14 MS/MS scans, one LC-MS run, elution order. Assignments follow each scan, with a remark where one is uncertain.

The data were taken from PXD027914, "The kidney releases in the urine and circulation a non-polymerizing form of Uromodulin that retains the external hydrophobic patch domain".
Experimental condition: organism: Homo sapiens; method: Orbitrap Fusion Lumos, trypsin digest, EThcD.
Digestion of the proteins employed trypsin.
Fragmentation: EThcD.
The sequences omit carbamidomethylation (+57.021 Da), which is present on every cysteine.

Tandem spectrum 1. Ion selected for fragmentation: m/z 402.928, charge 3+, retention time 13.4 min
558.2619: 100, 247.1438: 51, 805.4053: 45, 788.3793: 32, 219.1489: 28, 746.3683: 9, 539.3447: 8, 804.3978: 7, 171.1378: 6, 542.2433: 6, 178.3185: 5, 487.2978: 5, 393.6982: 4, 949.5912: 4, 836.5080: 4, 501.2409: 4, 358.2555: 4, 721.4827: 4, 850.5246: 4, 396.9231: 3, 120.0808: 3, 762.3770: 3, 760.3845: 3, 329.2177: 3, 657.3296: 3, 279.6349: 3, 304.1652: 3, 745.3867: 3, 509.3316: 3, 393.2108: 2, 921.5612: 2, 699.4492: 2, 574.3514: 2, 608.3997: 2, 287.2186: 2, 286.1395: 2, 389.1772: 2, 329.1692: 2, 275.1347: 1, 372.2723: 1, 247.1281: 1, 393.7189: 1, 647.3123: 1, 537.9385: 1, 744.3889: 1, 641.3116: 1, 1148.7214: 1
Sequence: LRAEIVHLKK
Est. probability: 90%
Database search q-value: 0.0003
Fragment annotation:
mz,ion
287.2186,c2
358.2555,c3
372.2723,z3
396.9231,prec-H2O^3
487.2978,c4
509.3316,z4
539.3447,c9^2
608.3997,z5
699.4492,c6
721.4827,z6
836.5080,c7
850.5246,z7
921.5612,z8
949.5912,c8
Another precursor seems to contribute: FVGPNDR [z=2] - b2 247.1438, b3 304.1652, y4 501.2409, y5 558.2619, y6 657.3296

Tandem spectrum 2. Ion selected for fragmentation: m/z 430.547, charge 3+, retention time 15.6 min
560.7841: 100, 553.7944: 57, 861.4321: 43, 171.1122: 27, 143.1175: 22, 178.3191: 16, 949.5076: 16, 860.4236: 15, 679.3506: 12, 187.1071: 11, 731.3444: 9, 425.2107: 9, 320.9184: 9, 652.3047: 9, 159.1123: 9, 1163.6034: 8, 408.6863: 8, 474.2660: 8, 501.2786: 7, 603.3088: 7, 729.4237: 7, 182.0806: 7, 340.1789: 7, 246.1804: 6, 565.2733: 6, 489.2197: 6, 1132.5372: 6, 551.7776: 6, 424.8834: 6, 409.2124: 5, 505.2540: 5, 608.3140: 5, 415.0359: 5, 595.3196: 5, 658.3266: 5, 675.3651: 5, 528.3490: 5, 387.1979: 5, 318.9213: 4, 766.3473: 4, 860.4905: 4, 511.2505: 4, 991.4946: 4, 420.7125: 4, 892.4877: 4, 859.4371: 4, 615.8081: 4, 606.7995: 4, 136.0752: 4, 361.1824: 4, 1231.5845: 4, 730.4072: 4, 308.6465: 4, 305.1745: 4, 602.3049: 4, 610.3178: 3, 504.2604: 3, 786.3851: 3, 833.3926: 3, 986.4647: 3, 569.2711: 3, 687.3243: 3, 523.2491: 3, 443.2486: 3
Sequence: MRAEQAELDAR
Est. probability: 90%
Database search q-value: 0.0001
Fragment annotation:
mz,ion
305.1745,c2
308.6465,b5^2
361.1824,y3
408.6863,b7^2
474.2660,y4
505.2540,c4
603.3088,y5
658.3266,z6
687.3243,b6
786.3851,z7
833.3926,c7
986.4647,z9
1132.5372,c10

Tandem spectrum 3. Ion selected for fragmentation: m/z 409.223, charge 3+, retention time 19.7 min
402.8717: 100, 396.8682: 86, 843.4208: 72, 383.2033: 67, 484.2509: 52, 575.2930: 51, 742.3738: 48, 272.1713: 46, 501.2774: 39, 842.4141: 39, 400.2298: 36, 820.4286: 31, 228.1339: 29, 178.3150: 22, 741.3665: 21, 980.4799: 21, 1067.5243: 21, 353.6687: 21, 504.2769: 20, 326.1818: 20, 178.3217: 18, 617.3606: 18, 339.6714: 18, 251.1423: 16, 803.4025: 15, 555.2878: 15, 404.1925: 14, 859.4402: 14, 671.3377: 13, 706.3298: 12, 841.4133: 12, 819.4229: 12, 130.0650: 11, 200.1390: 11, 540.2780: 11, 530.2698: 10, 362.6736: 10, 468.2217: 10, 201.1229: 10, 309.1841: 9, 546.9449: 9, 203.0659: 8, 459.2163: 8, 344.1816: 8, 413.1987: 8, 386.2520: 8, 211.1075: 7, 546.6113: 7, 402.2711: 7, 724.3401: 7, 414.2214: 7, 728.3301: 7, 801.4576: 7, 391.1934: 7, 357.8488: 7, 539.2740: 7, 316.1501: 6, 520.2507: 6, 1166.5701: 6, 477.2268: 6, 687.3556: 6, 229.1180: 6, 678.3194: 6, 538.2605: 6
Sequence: GSTHAEQLAALK
Est. probability: 85%
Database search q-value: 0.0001
Fragment annotation:
mz,ion
386.2520,z4
402.2711,y4
540.2780,b11^2
728.3301,c7
841.4133,c8

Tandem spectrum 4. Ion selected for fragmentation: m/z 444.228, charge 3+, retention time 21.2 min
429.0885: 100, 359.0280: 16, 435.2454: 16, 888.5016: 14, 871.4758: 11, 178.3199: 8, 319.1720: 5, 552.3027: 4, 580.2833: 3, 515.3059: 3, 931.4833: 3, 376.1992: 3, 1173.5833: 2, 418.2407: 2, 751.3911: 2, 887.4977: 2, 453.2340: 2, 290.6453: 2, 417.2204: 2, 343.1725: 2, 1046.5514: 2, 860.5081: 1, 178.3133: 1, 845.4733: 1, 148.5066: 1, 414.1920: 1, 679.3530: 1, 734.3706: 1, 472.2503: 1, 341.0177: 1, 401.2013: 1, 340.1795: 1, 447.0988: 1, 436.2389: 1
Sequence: MHQAIAVYQNR
Est. probability: 90%
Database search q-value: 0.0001
Fragment annotation:
mz,ion
290.6453,y4^2
340.1795,y5^2
376.1992,b7^2
401.2013,z3
414.1920,c3
417.2204,y3
580.2833,y4
679.3530,y5
734.3706,z6
751.3911,b7
931.4833,c8
1046.5514,z9
1173.5833,c10

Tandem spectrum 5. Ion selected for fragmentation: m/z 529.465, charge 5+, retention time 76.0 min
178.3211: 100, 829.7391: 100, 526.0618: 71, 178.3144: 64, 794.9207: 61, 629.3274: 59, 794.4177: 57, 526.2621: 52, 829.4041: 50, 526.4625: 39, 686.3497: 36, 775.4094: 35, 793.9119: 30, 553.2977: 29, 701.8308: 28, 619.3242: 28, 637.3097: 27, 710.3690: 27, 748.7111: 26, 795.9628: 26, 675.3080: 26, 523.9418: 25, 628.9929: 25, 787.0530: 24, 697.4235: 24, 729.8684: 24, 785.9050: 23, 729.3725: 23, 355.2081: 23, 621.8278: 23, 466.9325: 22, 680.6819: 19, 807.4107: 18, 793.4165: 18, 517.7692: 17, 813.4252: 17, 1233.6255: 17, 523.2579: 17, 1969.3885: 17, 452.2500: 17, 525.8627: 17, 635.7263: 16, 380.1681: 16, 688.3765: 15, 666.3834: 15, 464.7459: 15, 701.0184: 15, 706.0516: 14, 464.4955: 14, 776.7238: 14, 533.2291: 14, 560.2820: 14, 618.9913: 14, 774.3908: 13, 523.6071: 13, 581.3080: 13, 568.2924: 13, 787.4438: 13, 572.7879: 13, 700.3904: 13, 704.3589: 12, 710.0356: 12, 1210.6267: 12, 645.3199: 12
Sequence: HYLEDTPQLKEEIKDLSADDQR
Est. probability: 99%
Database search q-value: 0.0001
Fragment annotation:
mz,ion
380.1681,b6^2
525.8627,prec-H2O^5
526.0618,prec-NH3^5
526.2621,prec-NH3^5 13C
526.4625,prec-NH3^5 13C2
533.2291,y4
560.2820,c4
572.7879,z10^2
581.3080,c14^3
621.8278,c10^2
628.9929,y16^3
637.3097,z11^2
645.3199,y11^2
675.3080,c5
680.6819,b17^3
686.3497,c11^2
701.0184,y18^3
701.8308,z12^2
704.3589,b18^3
710.0356,c18^3
710.3690,c18^3 13C
807.4107,c13^2
829.4041,c21^3
829.7391,c21^3 13C

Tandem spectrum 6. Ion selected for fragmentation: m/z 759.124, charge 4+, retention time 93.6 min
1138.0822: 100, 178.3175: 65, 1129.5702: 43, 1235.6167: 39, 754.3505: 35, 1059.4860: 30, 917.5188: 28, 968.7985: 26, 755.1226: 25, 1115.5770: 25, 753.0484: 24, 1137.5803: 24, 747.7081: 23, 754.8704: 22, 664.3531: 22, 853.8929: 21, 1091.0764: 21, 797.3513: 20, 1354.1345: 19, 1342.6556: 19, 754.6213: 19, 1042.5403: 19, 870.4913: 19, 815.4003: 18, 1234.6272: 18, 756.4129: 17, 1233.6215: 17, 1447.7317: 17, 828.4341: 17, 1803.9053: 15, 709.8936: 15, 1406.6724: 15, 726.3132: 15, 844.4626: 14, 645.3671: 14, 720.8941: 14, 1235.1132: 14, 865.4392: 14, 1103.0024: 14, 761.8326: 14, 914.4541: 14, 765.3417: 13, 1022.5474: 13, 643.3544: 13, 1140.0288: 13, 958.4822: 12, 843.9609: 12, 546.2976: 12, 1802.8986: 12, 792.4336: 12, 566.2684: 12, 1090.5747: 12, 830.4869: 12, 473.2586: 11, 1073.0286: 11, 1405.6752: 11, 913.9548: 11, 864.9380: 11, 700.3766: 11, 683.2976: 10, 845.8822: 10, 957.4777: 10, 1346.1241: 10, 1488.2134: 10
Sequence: LRGFPIESDAQILAASTPTGHCESAGYGK
Est. probability: 90%
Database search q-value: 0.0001
Fragment annotation:
mz,ion
566.2684,z6
664.3531,b12^2
720.8941,b13^2
726.3132,y14^2
754.6213,prec-H2O^4
754.8704,prec-NH3^4
755.1226,prec-NH3^4 13C
756.4129,b14^2
761.8326,y15^2
797.3513,y16^2
830.4869,c7
843.9609,c16^2
844.4626,c16^2 13C
845.8822,z17^2
853.8929,y17^2
917.5188,c8
968.7985,c28^3
1059.4860,z21^2
1090.5747,c21^2
1091.0764,c21^2 13C
1103.0024,z22^2
1235.1132,c23^2
1235.6167,c23^2 13C
1342.6556,c26^2
1346.1241,z26^2
1354.1345,y26^2
1406.6724,b27-H2O^2

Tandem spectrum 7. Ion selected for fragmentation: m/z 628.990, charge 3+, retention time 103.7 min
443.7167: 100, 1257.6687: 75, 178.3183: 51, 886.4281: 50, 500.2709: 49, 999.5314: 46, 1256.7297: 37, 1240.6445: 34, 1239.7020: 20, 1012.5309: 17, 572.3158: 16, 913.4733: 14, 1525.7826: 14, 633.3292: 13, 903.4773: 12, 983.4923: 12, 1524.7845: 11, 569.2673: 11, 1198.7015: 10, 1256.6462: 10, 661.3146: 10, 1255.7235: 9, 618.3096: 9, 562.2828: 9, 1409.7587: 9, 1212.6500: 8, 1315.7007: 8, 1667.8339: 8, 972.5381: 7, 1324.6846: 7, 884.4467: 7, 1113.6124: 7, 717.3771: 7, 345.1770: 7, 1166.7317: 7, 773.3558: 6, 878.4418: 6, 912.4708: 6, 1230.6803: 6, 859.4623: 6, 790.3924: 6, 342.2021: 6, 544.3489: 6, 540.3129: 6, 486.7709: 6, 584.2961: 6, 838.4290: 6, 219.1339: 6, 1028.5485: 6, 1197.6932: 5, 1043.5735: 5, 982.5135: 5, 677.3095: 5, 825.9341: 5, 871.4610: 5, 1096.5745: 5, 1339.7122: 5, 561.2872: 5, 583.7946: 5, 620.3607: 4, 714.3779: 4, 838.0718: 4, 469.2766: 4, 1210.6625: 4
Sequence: TTNIDDLLIPQPADSGSK
Est. probability: 99%
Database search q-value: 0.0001
Fragment annotation:
mz,ion
219.1339,z2+H
342.2021,int. DLL
443.7167,y9^2
562.2828,c5
661.3146,y7
677.3095,c6
790.3924,c7
884.4467,z17^2
886.4281,y9
903.4773,c8
982.5135,b9-NH3
983.4923,z10
999.5314,b9
1113.6124,c10
1210.6625,z12+H
1324.6846,z13
1409.7587,c13
1524.7845,c14
1525.7826,c14 13C
1667.8339,c16-H

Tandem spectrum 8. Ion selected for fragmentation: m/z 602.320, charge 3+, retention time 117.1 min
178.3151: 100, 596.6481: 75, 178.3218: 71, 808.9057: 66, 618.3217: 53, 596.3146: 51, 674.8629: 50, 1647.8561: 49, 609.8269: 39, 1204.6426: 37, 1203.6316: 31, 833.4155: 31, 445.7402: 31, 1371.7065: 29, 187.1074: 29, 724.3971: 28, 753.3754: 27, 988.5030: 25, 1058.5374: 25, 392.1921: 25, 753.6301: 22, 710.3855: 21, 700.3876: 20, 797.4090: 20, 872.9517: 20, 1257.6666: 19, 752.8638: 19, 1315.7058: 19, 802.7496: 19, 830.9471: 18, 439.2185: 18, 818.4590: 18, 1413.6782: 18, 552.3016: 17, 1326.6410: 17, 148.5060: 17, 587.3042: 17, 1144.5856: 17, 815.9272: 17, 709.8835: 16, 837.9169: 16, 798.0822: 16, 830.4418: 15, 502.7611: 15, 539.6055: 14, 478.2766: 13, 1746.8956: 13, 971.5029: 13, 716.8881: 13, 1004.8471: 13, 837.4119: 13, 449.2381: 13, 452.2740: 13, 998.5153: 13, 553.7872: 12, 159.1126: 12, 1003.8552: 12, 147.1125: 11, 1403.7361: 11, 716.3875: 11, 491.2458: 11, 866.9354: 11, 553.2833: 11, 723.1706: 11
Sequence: ASEVSLLTNPDLNLYR
Est. probability: 99%
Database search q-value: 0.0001
Fragment annotation:
mz,ion
445.7402,y7^2
491.2458,c5
502.7611,y8^2
553.2833,y9^2
553.7872,y9^2 13C
587.3042,b6
596.3146,prec-H2O^3
596.6481,prec-NH3^3
609.8269,y10^2
700.3876,b7
709.8835,y12^2
710.3855,y12^2 13C
815.9272,z14^2
818.4590,c8
988.5030,z8
1144.5856,c11
1203.6316,z10+H
1204.6426,z10+H 13C
1257.6666,c12
1315.7058,z11
1371.7065,c13
1647.8561,c15

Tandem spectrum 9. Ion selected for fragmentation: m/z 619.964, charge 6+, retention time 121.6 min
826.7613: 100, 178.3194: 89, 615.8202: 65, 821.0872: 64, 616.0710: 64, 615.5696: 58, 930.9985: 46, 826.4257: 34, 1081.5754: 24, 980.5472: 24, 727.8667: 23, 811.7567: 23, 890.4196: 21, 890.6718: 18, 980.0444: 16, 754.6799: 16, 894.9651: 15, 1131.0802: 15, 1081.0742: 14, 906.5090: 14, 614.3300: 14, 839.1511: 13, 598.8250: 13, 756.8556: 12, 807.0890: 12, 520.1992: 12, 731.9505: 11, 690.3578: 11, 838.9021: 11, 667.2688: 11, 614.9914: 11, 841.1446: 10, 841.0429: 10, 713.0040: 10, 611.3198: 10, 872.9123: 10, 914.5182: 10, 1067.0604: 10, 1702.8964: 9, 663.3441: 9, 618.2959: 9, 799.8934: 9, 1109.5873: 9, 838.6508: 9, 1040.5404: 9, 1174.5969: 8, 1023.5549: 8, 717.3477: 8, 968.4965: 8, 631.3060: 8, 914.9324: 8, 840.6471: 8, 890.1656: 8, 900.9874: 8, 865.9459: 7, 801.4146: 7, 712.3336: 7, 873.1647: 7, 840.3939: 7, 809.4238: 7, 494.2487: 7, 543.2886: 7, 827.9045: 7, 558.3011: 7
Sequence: YANDLVSFIREESGDHFHVEVAAYPEMHPQAR
Est. probability: 60%
Fragment annotation:
mz,ion
598.8250,c10^2
663.3441,c11^2
712.3336,c18^3
727.8667,c12^2
754.6799,z20^3
799.8934,c14^2
1040.5404,c9

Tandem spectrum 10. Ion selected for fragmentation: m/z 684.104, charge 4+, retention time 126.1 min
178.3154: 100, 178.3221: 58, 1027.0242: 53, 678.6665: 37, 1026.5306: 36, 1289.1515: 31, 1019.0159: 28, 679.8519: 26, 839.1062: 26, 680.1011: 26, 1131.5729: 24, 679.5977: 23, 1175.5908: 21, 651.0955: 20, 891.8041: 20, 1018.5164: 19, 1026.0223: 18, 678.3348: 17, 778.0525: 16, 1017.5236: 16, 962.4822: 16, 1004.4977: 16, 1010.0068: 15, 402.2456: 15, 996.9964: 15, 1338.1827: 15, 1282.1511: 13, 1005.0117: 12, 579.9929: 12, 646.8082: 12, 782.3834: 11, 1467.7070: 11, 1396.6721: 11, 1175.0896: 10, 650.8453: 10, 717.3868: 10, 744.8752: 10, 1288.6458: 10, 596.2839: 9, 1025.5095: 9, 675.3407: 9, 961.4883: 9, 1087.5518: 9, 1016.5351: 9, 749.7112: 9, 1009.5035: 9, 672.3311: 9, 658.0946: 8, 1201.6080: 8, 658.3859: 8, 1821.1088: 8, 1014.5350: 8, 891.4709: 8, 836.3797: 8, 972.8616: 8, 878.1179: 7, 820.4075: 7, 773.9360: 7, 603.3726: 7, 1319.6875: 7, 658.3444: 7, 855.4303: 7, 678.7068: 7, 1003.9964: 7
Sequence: SDLLDRYPLTAGTYHELLDASGAVR
Est. probability: 90%
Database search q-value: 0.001
Fragment annotation:
mz,ion
402.2456,y4
675.3407,y7
679.5977,prec-H2O^4
679.8519,prec-NH3^4
680.1011,prec-NH3^4 13C
717.3868,c6
744.8752,y14^2
778.0525,b21^3
839.1062,z23^3
1009.5035,z19^2
1010.0068,z19^2 13C
1014.5350,z10
1017.5236,y19^2
1087.5518,b19^2
1131.5729,c20^2
1175.0896,c21^2
1175.5908,c21^2 13C
1201.6080,z22^2
1288.6458,c24^2
1319.6875,c12

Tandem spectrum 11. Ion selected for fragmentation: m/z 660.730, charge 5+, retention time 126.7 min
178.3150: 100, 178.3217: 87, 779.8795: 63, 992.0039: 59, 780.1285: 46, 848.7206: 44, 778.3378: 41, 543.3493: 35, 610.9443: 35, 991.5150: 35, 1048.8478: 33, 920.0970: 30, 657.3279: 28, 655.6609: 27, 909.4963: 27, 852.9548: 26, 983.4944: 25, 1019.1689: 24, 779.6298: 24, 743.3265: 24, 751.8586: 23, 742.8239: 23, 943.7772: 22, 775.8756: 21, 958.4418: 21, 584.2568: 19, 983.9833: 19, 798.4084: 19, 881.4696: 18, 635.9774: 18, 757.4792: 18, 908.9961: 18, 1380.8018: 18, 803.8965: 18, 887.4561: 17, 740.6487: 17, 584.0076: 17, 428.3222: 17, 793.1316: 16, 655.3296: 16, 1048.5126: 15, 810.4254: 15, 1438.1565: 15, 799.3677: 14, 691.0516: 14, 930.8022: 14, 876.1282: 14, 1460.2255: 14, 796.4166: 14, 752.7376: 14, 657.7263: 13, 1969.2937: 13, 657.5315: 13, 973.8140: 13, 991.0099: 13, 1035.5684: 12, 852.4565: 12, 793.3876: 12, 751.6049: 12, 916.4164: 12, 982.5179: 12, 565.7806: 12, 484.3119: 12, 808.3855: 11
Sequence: ALLLDTIKVPSPDCYLRPEGMSWEEHSR
Est. probability: 45%
Competing matches: ALLLDTLKVPSPDCYLRPEGMSWEEHSR - 45%
Fragment annotation, assuming the first:
mz,ion
428.3222,c4
484.3119,b9^2
543.3493,c5
657.3279,prec-NH3^5
657.5315,prec-NH3^5 13C
657.7263,prec-NH3^5 13C2
740.6487,z18^3
742.8239,z12^2
743.3265,z12^2 13C
752.7376,c20^3
757.4792,c7
778.3378,y19^3
796.4166,c21^3
799.3677,z13^2
848.7206,z21^3
852.4565,c15^2
887.4561,c23^3
908.9961,c16^2
909.4963,c16^2 13C
920.0970,z23^3
958.4418,z24^3
1019.1689,c26^3
1035.5684,c18^2
1380.8018,c13

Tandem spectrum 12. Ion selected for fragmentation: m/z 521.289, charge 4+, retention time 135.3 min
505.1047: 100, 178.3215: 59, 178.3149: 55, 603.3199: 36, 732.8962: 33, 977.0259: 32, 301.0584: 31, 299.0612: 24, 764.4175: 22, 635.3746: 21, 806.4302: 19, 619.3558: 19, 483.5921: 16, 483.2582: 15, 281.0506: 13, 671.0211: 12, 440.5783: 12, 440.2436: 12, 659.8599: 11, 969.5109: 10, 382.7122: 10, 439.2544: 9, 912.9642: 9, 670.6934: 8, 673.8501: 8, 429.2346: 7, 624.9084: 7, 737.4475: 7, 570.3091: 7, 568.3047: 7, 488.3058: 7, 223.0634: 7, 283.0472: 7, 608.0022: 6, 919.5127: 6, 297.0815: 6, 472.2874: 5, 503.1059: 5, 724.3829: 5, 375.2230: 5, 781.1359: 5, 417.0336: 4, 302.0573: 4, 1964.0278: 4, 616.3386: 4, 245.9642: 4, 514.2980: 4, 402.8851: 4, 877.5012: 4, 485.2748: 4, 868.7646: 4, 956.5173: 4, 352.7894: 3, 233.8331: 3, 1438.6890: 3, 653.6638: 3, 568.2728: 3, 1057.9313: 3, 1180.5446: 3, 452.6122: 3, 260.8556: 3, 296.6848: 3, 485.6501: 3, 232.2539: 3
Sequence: KLLHPMDEVAAIEFLIDK
Est. probability: 99%
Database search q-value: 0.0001
Fragment annotation:
mz,ion
375.2230,y3
382.7122,y6^2
439.2544,y7^2
440.2436,b12^3
440.5783,b12^3 13C
472.2874,z4
483.2582,b13^3
483.5921,b13^3 13C
488.3058,y4
603.3199,b11^2
616.3386,z11^2
619.3558,z5
635.3746,y5
659.8599,b12^2
673.8501,z12^2
724.3829,b13^2
732.8962,c13^2
737.4475,c6
764.4175,y6
806.4302,c14^2
877.5012,y7
912.9642,z16^2
919.5127,c16^2
969.5109,z17^2
977.0259,c17^2

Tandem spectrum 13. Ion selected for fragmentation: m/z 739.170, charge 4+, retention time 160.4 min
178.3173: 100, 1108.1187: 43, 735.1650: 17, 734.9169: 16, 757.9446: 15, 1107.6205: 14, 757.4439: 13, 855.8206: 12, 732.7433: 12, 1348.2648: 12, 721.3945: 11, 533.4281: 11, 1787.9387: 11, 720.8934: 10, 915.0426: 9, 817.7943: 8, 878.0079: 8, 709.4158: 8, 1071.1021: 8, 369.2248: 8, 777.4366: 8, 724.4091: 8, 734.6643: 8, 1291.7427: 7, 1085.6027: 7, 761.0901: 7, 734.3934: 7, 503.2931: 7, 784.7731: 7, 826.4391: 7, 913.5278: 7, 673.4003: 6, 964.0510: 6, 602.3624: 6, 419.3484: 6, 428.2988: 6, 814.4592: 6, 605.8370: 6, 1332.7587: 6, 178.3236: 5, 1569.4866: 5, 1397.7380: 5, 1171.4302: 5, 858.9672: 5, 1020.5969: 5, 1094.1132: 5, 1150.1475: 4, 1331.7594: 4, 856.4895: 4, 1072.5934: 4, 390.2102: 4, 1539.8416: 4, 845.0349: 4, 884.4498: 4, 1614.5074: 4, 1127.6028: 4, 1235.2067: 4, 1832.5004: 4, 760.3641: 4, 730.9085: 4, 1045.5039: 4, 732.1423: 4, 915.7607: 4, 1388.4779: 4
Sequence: QFQPKPALLLTYLPLSDGGQLAVLNTR
Est. probability: 90%
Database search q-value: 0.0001
Fragment annotation:
mz,ion
390.2102,y3
503.2931,y4
602.3624,y5
673.4003,y6
709.4158,c12^2
720.8934,y14^2
721.3945,y14^2 13C
734.6643,prec-H2O^4
734.9169,prec-NH3^4
735.1650,prec-NH3^4 13C
757.4439,b13^2
757.9446,b13^2 13C
777.4366,y15^2
814.4592,c7
858.9672,y16^2
1071.1021,z20^2
1127.6028,z11
1331.7594,z25^2
1348.2648,c25^2

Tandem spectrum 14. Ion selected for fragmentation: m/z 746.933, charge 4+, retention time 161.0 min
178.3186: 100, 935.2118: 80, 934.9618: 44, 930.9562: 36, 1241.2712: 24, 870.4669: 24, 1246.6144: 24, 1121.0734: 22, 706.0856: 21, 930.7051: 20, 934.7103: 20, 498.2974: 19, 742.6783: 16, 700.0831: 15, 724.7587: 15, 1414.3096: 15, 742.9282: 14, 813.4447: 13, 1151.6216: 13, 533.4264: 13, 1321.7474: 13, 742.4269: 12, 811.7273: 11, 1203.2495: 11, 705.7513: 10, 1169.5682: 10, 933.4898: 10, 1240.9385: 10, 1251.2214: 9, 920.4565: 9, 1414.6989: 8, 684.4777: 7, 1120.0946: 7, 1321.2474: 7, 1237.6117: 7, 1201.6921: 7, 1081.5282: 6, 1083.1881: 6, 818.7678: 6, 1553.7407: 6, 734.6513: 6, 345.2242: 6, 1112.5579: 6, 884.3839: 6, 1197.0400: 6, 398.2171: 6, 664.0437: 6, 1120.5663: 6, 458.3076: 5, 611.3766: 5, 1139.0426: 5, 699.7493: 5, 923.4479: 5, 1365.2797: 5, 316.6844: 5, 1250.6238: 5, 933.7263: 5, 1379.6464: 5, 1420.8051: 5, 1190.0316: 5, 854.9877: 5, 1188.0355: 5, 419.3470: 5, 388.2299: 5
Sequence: KAQLIIEGAAPVELPILTGTVGPDVIDVR
Est. probability: 90%
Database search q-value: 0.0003
Fragment annotation:
mz,ion
345.2242,c3
398.2171,y7-H2O^2
458.3076,c4
498.2974,b10^2
684.4777,c6
742.4269,prec-H2O^4
742.6783,prec-NH3^4
742.9282,prec-NH3^4 13C
813.4447,y7
870.4669,y8
1151.6216,z23^2
1321.2474,z26^2
1321.7474,z26^2 13C
1414.3096,c28^2
1420.8051,z28^2